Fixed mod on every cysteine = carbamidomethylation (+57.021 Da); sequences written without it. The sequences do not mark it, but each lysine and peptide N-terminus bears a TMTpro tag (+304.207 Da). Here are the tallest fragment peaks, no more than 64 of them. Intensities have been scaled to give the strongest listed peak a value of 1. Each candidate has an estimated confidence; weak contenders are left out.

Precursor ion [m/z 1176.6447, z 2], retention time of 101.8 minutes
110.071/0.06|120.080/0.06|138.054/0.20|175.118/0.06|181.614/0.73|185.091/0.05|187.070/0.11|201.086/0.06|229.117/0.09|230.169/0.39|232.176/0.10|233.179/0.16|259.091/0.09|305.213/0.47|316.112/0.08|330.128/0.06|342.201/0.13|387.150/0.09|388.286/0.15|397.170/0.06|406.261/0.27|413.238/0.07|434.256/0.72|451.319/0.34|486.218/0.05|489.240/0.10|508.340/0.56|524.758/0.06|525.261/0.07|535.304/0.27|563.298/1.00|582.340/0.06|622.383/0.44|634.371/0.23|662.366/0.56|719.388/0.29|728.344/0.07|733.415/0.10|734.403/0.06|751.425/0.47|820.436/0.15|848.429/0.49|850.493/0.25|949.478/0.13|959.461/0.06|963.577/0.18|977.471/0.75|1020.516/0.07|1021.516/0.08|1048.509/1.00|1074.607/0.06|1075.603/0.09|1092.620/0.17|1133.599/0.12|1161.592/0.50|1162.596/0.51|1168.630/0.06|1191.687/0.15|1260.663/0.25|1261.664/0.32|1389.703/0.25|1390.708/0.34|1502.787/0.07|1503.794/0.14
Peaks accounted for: 451.32: y1 +K, 508.34: y2 +G, 622.38: y3 +N, 751.43: y4 +E, 850.49: y5 +V, 963.58: y6 +L, 1092.62: y7 +E, 1191.69: y8 +V, 434.26: b1 +E, 563.30: b2 +E, 662.37: b3 +V, 719.39: b4 +G, 848.43: b5 +E, 977.47: b6 +E, 1048.51: b7 +A, 1161.59: b8 +I, 1260.66: b9 +V, 1389.70: b10 +E, 1502.79: b11 +L, 733.42: y4-H2O, 734.40: y4-NH3, 1074.61: y7-H2O, 1075.60: y7-NH3, 959.46: b6-H2O, 406.26: a1, 535.30: a2, 634.37: a3, 820.44: a5, 949.48: a6, 1020.52: a7, 1133.60: a8, 187.07: internal GE, 201.09: internal EA, 229.12: internal EV, 259.09: internal EE, 316.11: internal GEE, 330.13: internal EEA, 342.20: internal IVE, 387.15: internal GEEA, 413.24: internal EAIV, 305.21: cleaved tag, 1021.52: a7 isotope, 1162.60: b8 isotope, 1261.66: b9 isotope, 1390.71: b10 isotope
Top hit: EEVGEEAIVELVENGK, confident, 99%
Modified residues: only the fixed ones
Molecular formula: C90[13C]14H172N20[15N]4O36
Explained intensity: 83%
Protein's organism: Homo sapiens
Residues the ladder does not order: none

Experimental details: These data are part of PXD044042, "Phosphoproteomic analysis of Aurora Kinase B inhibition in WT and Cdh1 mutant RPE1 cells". The biological material was derived from Homo sapiens. Sample conditions: strain: RPE1; material: cells; tmt mix: wild type and Cdh1 mutant, barasertib and untreated. The peptides result from digestion with trypsin. MS instrument: Orbitrap Eclipse | fragmentation: HCD.